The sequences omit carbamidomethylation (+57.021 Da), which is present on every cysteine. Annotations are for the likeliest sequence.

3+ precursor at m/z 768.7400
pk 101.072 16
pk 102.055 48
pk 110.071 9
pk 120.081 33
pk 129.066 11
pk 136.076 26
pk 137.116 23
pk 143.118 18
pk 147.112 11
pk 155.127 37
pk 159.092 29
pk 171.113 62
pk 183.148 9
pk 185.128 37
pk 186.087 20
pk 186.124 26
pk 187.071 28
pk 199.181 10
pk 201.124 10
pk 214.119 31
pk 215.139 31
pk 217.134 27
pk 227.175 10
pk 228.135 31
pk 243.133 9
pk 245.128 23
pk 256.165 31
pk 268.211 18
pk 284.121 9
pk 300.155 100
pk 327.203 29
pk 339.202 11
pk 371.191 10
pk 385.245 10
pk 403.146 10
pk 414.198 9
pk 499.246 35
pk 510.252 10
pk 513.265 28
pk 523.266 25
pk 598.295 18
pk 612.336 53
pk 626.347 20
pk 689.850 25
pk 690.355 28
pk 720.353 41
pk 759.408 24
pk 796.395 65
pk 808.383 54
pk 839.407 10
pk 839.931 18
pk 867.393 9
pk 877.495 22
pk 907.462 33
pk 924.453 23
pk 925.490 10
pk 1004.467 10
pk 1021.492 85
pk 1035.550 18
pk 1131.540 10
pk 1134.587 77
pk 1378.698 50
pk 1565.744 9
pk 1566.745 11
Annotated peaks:
* 147.112 = y1 +K
* 284.121 = b3 +PGE
* 796.395 = b9
* 102.055 = E immonium
Best candidate: PGEEVVGGAEIEN(deam)DVPLVVRPK
Certainty: possible
Close rivals: TLARPGPEPAPATDERDRVQK (unlikely)
Precursor neutral mass: 2303.198 Da

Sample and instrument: The sample comes from Homo sapiens. enzyme=trypsin. Fragmentation mode: HCD.